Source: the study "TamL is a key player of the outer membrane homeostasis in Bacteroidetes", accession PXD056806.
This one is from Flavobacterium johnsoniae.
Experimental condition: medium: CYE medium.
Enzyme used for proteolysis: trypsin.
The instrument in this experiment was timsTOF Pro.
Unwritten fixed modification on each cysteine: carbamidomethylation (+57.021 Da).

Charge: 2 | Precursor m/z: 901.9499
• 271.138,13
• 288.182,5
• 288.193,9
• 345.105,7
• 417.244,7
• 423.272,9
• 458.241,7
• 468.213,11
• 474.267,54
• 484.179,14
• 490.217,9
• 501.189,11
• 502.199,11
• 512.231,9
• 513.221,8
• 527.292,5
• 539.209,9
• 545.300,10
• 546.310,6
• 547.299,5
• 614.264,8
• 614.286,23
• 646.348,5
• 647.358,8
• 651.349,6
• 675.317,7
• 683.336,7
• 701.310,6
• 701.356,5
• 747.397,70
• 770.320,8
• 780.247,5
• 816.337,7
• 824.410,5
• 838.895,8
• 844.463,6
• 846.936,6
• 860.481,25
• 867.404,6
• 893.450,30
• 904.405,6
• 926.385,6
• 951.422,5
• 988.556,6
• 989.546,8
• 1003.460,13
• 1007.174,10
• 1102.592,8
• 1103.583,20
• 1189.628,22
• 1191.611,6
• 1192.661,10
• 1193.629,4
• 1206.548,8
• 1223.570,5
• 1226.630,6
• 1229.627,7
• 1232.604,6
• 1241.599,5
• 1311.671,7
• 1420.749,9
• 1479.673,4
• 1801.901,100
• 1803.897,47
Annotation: 417.244 -> y3 +ELR, 474.267 -> y4 +G, 545.300 -> y5 +A, 646.348 -> y6 +T, 747.397 -> y7 +T, 860.481 -> y8 +L, 988.556 -> y9 +Q, 1102.592 -> y10 +N, 1189.628 -> y11 +S, 271.138 -> b3 +GVN, 501.189 -> b5 +N[Deamidated]D, 614.286 -> b6 +I, 701.310 -> b7 +S, 527.292 -> y5-18, 926.385 -> b9-17, 893.450 -> parent-17^2, 345.105 -> NN[Deamidated]D internal
Best hit: GVNN[Deamidated]DISNQLTTAGELR
Probability correct: 90%
Other possibilities: GVN[Deamidated]NDISNQLTTAGELR, 5%
Modified residues: deamidation on N4
Chemical formula: C73H123N23O30
Theoretical neutral mass: 1801.8806 Da
Intensity explained: 38%
Bonds covered: 11 of 16
From protein: Long-chain fatty acid transport protein (SAMN05444388_102519, A0A1M5JH20)
Precursor neutral mass: 1801.885 Da
Order taken from the database: G1-N3, N4-D5, E15-R17